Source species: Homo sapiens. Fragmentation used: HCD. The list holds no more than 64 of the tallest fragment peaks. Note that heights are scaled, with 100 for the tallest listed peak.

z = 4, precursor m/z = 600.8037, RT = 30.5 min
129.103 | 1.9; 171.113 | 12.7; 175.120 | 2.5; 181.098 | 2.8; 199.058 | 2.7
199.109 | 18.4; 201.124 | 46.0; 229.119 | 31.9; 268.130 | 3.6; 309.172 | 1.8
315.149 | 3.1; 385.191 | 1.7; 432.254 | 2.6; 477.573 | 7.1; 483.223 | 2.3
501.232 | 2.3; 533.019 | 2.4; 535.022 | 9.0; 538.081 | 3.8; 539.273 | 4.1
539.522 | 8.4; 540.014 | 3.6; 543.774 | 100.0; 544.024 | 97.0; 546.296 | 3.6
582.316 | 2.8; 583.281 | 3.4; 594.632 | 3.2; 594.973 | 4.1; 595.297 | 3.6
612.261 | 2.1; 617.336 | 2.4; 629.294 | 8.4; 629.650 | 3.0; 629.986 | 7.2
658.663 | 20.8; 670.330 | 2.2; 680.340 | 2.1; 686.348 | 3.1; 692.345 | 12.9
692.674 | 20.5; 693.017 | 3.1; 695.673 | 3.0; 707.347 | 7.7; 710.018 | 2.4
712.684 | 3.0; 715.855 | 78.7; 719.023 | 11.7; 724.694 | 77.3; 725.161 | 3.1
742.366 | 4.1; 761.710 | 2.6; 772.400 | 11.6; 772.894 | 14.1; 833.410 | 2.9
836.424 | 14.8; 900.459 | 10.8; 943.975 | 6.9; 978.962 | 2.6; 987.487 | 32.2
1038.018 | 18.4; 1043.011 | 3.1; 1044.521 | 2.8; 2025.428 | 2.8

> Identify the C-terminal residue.
Arginine, written R.

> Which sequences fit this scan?
1) VEPTSSQQIPNRETSEANKER: 0.99

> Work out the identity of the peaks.
| m/z | ion |
|---|---|
| 171.113 | int(PT-28) |
| 175.120 | y1 |
| 181.098 | int(PT-18) |
| 199.109 | int(PT) |
| 201.124 | a2 |
| 229.119 | b2 |
| 309.172 | y5^2+ |
| 432.254 | y3 |
| 477.573 | y12^3+ |
| 501.232 | int(PTSSQ) |
| 543.774 | y19^4+ |
| 544.024 | y19^4+ isotope |
| 546.296 | y4 |
| 583.281 | b6-18 |
| 617.336 | y5 |
| 629.294 | int(PTSSQQ) |
| 629.650 | y16^3+ |
| 658.663 | y17^3+ |
| 692.345 | y18^3+ |
| 692.674 | y18^3+ isotope |
| 707.347 | y12-17^2+ |
| 715.855 | y12^2+ |
| 724.694 | y19^3+ |
| 772.400 | y13^2+ |
| 833.410 | y7 |
| 836.424 | y14^2+ |
| 900.459 | y15^2+ |
| 943.975 | y16^2+ |
| 978.962 | y17-17^2+ |
| 987.487 | y17^2+ |
| 1038.018 | y18^2+ |